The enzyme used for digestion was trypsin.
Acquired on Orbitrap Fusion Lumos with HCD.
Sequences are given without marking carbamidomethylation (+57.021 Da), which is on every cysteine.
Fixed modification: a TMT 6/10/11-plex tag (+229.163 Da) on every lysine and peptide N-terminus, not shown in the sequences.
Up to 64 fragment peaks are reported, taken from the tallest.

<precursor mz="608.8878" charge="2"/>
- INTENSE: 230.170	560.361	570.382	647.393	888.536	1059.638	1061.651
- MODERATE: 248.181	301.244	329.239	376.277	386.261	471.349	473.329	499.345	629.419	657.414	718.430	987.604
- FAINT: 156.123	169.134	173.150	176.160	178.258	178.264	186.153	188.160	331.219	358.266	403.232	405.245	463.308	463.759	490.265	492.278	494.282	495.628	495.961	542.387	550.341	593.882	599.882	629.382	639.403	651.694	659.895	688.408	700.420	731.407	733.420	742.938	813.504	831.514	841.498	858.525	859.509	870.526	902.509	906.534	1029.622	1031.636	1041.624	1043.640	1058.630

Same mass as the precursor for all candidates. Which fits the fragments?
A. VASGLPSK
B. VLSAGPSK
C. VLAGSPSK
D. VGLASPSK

The answer is D, VGLASPSK. Looking at matched b and y ions, we get 7 for A, 8 for B, 9 for C and 13 for D.

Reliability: firm, 99%
Ions assigned: 230.170: intact tag; 301.244: a_1; 329.239: b_1; 358.266: a_2; 376.277: y_1; 386.261: b_2; 463.308: y_2; 471.349: a_3; 499.345: b_3; 542.387: a_4; 560.361: y_3; 570.382: b_4; 599.882: p-H2O++; 629.382: y_4-H2O; 629.419: a_5; 639.403: b_5-H2O; 647.393: y_4; 657.414: b_5; 700.420: y_5-H2O; 718.430: y_5; 813.504: y_6-H2O; 831.514: y_6; 841.498: b_7; 870.526: y_7-H2O; 888.536: y_7